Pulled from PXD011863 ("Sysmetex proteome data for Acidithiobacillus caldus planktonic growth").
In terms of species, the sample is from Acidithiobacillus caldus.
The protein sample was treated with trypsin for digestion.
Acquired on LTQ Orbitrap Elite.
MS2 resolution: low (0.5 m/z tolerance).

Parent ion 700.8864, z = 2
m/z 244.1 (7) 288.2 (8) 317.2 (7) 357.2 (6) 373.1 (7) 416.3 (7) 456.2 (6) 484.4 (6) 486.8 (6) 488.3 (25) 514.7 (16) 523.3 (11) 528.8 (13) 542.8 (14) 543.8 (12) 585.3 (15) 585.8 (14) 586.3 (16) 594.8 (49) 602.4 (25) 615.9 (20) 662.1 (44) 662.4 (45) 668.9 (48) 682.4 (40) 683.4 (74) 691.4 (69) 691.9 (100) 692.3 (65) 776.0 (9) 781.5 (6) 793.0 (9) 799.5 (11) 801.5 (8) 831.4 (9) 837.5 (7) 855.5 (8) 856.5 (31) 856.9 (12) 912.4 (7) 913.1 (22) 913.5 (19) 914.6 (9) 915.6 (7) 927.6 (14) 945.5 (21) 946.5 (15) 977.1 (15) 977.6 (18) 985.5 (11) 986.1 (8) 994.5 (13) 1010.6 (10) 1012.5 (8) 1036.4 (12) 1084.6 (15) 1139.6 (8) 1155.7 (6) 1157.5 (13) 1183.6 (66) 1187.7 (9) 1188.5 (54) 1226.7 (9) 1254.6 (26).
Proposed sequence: AVCEAAGLRNVVAK, probability 99%
PTMs: none
Chemical formula: C59H105N19O18S
Calculated mass: 1399.7606 Da
Explained intensity: 29%
Backbone bonds with an ion: 8 of 13
Observed mass: 1399.758 Da
Fragment ions:
y3	317.2
y4	416.3
b5-H2O	456.2
b11++	542.8
b7	602.4
y12++	615.9
precursor-H2O++	691.9
y7-H2O	781.5
y7	799.5
y8	856.5
y9	927.6
b10	985.5
b11	1084.6
a12	1155.7
b12	1183.6
a13	1226.7
b13	1254.6